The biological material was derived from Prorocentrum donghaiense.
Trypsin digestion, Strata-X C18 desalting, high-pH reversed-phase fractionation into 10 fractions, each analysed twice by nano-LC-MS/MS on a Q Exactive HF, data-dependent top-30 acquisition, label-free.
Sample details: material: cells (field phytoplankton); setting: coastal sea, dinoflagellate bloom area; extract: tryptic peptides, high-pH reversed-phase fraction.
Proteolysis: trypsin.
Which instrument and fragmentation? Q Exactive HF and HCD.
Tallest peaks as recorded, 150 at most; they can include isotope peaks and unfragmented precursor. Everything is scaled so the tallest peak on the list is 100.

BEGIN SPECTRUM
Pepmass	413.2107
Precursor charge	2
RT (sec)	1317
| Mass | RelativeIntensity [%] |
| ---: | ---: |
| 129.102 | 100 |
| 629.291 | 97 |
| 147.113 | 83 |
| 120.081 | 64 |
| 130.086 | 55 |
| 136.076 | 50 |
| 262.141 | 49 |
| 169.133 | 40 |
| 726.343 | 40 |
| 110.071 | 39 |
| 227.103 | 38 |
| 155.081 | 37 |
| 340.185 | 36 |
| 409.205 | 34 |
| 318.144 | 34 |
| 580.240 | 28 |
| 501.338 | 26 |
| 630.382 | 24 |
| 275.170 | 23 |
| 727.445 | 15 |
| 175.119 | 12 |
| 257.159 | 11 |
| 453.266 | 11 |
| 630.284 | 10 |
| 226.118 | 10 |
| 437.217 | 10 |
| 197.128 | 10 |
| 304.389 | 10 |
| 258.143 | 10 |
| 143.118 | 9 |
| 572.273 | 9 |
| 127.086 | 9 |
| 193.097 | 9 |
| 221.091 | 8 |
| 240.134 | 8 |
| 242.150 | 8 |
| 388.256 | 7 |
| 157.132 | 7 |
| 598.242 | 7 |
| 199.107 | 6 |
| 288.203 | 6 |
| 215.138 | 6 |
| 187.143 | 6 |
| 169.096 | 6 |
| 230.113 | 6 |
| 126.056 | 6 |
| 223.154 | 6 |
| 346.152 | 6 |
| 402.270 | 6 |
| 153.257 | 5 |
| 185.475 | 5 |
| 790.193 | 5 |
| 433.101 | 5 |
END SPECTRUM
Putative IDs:
1. VPGYFDK (99%)
Molecular formula: C40H56N8O11; Theoretical neutral mass: 824.4069 Da; Matched intensity: 65%; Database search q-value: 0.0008; Protein match: K Homology domain-containing protein (PCOR1329_LOCUS19138, A0ABN9RCR6); Protein positions: 154-160; Observed mass: 824.407 Da
Matched peaks: y1+ = 147.113, y2+ = 262.141, y3+ = 409.205, y4+ = 572.273, y5+ = 629.291, y6+ = 726.343, b2+ = 197.128, y1-H2O+ = 129.102, y1-NH3+ = 130.086, a2+ = 169.133, PG-CO internal = 127.086, PG internal = 155.081, GY-CO internal = 193.097, GY internal = 221.091, PGY internal = 318.144, PGYFD internal = 580.240, imm. F = 120.081, imm. Y = 136.076